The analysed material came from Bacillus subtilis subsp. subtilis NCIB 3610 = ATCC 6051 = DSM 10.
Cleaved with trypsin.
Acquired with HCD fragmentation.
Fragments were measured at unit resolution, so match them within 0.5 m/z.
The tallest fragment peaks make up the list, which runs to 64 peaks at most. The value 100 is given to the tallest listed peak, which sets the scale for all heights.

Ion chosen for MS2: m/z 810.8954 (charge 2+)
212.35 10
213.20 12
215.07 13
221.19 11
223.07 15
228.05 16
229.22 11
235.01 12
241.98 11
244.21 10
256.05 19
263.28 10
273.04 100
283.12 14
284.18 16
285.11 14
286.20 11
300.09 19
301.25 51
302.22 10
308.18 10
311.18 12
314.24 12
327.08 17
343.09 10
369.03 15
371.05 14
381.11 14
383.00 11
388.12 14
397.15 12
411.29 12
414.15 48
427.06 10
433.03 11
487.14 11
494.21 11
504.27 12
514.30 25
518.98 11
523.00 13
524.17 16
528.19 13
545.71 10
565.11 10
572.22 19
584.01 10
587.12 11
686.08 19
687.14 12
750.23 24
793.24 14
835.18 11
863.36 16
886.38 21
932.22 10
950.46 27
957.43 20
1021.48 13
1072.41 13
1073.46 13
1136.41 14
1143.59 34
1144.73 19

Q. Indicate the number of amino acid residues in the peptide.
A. The peptide is 15 residues long.

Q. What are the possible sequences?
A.
- NWLADASLNGSGM(+15.99)LR, 99%

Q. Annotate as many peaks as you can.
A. y7 (750.23) | y8 (863.36) | y9 (950.46) | y10 (1021.48) | y11 (1136.41) | b2 (301.25) | b3 (414.15) | b2-H2O (283.12) | b3-NH3 (397.15) | a2 (273.04) | a5 (572.22) | a9 (957.43)

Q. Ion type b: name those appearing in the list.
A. b2 and b3.

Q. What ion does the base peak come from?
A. Ion: a2. m/z: 273.04. Corresponds to the first 2 residues (NW), charge 1+, minus CO.

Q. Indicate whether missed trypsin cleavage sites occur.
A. No missed sites.